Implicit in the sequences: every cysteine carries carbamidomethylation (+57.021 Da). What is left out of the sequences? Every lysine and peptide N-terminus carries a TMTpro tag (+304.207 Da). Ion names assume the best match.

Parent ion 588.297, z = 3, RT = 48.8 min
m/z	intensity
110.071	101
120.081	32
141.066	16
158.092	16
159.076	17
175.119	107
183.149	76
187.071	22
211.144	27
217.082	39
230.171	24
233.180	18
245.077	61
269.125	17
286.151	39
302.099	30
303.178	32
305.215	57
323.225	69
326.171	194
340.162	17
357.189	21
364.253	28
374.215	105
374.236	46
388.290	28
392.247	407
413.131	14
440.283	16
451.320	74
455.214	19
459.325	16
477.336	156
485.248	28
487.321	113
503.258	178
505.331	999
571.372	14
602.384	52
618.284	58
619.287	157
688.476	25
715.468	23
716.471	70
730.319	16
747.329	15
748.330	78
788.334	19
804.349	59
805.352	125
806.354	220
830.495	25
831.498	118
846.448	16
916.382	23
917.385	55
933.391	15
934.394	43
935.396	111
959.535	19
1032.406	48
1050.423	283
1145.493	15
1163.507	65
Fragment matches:
505.331 → b2
392.247 → b1
326.171 → int PLD
503.258 → y4
477.336 → a2
487.321 → b2-H2O
175.119 → y1
374.215 → y3
183.149 → int IP-CO
245.077 → int DE
804.349 → y7
618.284 → y5
305.215 → cleaved tag
602.384 → b3
217.082 → int DE-CO
286.151 → y2-NH3
303.178 → y2
302.099 → int DEG
485.248 → y4-H2O
364.253 → a1
211.144 → int IP
830.495 → b5
715.468 → b4
187.071 → int EG
357.189 → y3-NH3
455.214 → int PLDE
959.535 → b6
159.076 → int EG-CO
158.092 → y1-NH3
747.329 → y6
933.391 → y8
Rank 1: SIPLDEGEDEAQR
Assignment confidence: secure
Elemental formula: C67[13C]7H120N18[15N]2O29; Monoisotopic mass: 1761.8706 Da; Bond coverage: 12 of 12; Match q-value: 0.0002; Residues whose order the peaks leave open: none

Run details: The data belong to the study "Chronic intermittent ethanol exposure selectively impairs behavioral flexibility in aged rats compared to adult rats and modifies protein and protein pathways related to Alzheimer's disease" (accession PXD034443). Biological source: Rattus norvegicus. Recorded for this sample: material: hippocampus; time: aged (70 weeks old at start); tmt mix: ethanol gavage and water gavage rats; fraction: 7. The proteins had been digested by trypsin. The data come from Q Exactive HF.